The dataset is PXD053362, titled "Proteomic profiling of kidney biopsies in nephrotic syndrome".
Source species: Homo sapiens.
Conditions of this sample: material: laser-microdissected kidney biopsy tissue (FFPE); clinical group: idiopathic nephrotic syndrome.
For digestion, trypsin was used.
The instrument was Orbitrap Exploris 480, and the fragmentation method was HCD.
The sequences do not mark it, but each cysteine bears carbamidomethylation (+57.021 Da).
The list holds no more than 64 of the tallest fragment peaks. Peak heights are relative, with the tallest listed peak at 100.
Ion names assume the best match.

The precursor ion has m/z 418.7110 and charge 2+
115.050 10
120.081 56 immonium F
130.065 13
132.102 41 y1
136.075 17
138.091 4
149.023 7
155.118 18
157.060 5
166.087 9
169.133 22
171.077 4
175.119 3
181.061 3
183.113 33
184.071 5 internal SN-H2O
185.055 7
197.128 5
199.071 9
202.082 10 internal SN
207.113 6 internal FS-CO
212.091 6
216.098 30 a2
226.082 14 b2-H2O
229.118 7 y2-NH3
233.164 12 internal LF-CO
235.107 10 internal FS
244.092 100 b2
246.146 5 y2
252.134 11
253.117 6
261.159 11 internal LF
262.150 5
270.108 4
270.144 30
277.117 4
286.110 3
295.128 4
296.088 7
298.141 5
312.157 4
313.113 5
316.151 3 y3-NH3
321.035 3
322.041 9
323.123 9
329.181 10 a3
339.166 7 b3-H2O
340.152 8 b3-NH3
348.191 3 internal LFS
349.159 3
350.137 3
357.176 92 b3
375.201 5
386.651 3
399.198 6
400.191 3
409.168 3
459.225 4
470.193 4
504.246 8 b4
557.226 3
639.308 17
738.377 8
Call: NELFSNL, 0.95
Modifications: none | Elemental formula: C37H57N9O13 | Calculated monoisotopic mass: 835.4076 Da | Error: -0.2 ppm | Matched intensity: 56% | Protein's organism: Homo sapiens | Neutral mass: 835.407 Da | Residues whose order the peaks leave open: N1-E2